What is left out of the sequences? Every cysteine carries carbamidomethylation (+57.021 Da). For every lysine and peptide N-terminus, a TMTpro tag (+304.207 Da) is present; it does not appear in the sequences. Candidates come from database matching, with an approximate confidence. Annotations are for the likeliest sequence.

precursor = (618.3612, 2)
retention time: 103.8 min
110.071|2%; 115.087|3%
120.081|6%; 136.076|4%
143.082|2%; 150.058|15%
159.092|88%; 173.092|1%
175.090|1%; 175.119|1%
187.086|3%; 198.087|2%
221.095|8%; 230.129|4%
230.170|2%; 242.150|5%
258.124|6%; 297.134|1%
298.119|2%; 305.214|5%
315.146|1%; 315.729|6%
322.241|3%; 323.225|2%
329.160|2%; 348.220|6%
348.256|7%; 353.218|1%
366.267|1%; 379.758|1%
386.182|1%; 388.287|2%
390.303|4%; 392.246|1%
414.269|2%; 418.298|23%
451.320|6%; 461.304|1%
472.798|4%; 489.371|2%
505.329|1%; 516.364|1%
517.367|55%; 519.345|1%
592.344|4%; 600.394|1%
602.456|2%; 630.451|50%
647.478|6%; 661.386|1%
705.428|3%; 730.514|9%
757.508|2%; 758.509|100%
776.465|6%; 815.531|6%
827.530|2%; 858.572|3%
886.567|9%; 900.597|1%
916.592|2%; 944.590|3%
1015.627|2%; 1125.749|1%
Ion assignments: 115.087 internal AA-CO, 143.082 internal AA, 150.058 y1, 159.092 W immonium, 221.095 y2, 230.129 internal WA-CO, 242.150 internal LQ, 258.124 internal WA, 305.214 intact tag, 315.146 internal QW, 329.160 internal WAA, 386.182 internal QWA, 390.303 a1, 418.298 b1, 489.371 a2, 517.367 b2, 602.456 a3, 630.451 b3, 730.514 a4, 758.509 b4, 916.592 a5, 944.590 b5, 1015.627 b6
Call: LVLQWAAM
Confidence: 99%
Modifications: only the fixed ones
Molecular formula: C52[13C]7H95N11[15N]2O13S
Calculated monoisotopic mass: 1234.7069 Da
Backbone bonds with an ion: 7 of 7
Organism: Rattus norvegicus
Observed mass: 1234.708 Da
Order taken from the database: none

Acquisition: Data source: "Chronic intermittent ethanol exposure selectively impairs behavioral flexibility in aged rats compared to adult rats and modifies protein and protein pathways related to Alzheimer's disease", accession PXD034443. Origin (species): Rattus norvegicus. Sample details: material: hippocampus; time: young adult (8 weeks old at start); tmt mix: ethanol gavage and water gavage rats; fraction: 21. Digestion enzyme: trypsin. MS instrument: Q Exactive HF.